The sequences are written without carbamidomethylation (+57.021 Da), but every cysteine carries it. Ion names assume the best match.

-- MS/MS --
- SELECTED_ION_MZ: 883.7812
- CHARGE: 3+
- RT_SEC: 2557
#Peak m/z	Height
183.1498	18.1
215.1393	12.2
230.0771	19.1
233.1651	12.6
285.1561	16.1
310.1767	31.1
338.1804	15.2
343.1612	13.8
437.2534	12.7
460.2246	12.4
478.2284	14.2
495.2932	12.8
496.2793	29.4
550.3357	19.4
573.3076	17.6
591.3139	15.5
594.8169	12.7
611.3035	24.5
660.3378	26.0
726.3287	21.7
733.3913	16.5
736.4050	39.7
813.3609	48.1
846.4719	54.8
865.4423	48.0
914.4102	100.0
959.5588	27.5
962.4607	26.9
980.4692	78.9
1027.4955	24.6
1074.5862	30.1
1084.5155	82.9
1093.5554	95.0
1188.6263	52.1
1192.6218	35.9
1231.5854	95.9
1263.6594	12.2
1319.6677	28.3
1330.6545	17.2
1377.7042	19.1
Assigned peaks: 310.1767 (y2 +YK) | 496.2793 (y4 +SV) | 611.3035 (y5 +D) | 726.3287 (y6 +D) | 813.3609 (y7 +S) | 914.4102 (y8 +T) | 1027.4955 (y9 +I) | 1084.5155 (y10 +G) | 1231.5854 (y11 +F) | 1330.6545 (y12 +V) | 733.3913 (b7) | 846.4719 (b8 +L) | 959.5588 (b9 +I) | 1074.5862 (b10 +D) | 1188.6263 (b11 +N) | 594.8169 (b11(2+)) | 1319.6677 (b12 +M) | 660.3378 (b12(2+)) | 215.1393 (int IT) | 230.0771 (int DN) | 343.1612 (int IDN)
Leading candidate: KFLESAGLIDNMVFGITSDDSVYK (0.90)
Mods: none
Molecular formula: C119H185N27O39S
Mass error: +6.6 ppm
Explained intensity: 60%

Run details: Sample origin: Trichuris suis. Protein digestion was performed with trypsin. These spectra were measured on Q Exactive.